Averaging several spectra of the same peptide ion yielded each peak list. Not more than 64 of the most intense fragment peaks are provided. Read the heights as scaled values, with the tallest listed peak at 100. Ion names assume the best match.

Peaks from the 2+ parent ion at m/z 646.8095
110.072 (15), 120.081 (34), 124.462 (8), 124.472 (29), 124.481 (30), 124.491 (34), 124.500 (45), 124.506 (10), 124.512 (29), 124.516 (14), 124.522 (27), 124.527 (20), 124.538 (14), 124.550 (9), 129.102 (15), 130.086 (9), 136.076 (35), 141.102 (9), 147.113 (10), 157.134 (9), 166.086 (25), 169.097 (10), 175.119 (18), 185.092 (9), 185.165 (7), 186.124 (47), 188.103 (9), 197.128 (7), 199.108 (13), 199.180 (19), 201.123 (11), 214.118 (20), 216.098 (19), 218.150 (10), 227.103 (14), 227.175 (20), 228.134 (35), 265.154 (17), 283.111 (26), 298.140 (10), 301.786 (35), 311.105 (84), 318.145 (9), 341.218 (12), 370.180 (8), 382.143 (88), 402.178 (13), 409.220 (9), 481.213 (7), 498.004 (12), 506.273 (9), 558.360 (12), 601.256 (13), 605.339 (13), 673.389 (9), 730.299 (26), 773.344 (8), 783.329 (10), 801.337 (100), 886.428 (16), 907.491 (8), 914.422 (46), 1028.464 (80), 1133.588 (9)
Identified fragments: 166.086 -> y(1) +F | 265.154 -> y(2) +V | 601.256 -> b(5) | 730.299 -> b(6) +E | 801.337 -> b(7) +A | 914.422 -> b(8) +I | 1028.464 -> b(9) +N | 783.329 -> b(7)-H2O | 773.344 -> a(7) | 886.428 -> a(8) | 120.081 -> immonium F
ID: ERAEDEAINVF (prob. 99%)
Mods: none; Explained intensity: 27%; Taxon: Escherichia coli; Stretches of unproven order: E1-D5

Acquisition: The origin of the sample is Escherichia coli. MS2 fragmentation method: HCD.